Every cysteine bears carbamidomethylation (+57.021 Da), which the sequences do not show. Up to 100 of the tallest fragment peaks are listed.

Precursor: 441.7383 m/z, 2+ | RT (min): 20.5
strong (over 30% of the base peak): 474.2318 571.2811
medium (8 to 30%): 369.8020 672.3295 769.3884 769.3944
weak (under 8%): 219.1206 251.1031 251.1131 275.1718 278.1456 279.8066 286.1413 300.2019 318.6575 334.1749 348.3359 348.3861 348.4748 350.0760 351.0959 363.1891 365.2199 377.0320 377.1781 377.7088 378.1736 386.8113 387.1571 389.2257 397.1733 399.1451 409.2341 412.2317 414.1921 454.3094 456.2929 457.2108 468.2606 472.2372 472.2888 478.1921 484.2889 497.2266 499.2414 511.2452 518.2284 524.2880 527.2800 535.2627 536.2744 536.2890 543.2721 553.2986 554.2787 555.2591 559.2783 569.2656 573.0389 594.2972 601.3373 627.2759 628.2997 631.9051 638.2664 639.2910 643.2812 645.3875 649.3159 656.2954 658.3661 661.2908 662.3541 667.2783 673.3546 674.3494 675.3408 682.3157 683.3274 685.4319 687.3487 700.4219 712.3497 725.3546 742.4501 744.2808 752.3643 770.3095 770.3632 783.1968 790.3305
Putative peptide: LPTPPSDR
Probability correct: 0.99
Modified residues: none | Elemental formula: C38H63N11O13 | Intensity explained: 42% | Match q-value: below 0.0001
Labelled peaks: 286.1413 is y5^2, 377.1781 is y3, 397.1733 is internal PPSD, 457.2108 is y4-NH3, 474.2318 is y4, 571.2811 is y5, 672.3295 is y6, 752.3643 is y7-NH3, 769.3884 is y7

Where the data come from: Biological source: Caulobacter vibrioides NA1000. Sample details: strain: NA1000; material: whole cells. Protein digestion was performed with trypsin. Measured on timsTOF Pro.